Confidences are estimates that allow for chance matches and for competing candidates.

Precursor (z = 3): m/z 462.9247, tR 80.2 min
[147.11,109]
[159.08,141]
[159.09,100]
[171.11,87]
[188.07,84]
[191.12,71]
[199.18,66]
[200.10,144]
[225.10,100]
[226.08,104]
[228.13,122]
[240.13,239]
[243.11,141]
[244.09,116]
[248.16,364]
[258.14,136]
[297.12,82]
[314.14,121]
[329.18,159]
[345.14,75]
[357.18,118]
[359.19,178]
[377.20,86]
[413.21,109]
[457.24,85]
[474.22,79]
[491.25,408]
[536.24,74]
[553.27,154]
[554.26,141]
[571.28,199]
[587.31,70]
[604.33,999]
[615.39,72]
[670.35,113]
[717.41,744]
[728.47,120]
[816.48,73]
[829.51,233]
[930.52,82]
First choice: ASVAQNVILNETK
Confidence in the match: very high, 99%
Modified residues: none
Molecular formula: C59H103N17O21
Theoretical neutral mass: 1385.7514 Da
Intensity explained: 84%
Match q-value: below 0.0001
Protein match: Major outer membrane protein (Bd0427, Q6MQN4)
Taxon: Bdellovibrio bacteriovorus
Annotated peaks:
[147.11,109] y1
[159.08,141] b2
[159.09,100] ?
[171.11,87] int VA
[188.07,84] ?
[191.12,71] ?
[199.18,66] ?
[200.10,144] int AQ
[225.10,100] ?
[226.08,104] int NE-H2O
[228.13,122] int LN
[240.13,239] b3-H2O
[243.11,141] int QN
[244.09,116] int NE
[248.16,364] y2
[258.14,136] b3
[297.12,82] ?
[314.14,121] int AQN
[329.18,159] b4
[345.14,75] int NET
[357.18,118] int LNE
[359.19,178] y3-H2O
[377.20,86] y3
[413.21,109] int VAQN
[457.24,85] b5
[474.22,79] y4-NH3
[491.25,408] y4
[536.24,74] ?
[553.27,154] b6-H2O
[554.26,141] b6-NH3
[571.28,199] b6
[587.31,70] ?
[604.33,999] y5
[615.39,72] ?
[670.35,113] b7
[717.41,744] y6
[728.47,120] ?
[816.48,73] y7
[829.51,233] ?
[930.52,82] y8

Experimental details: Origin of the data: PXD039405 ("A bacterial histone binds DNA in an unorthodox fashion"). Sample details: organism: Bdellovibrio bacteriovorus; material: cells; extract: whole cell extract; method: Q Exactive, HCD, 120 min gradient. Proteins were cut into peptides with trypsin. Fragmentation used: HCD.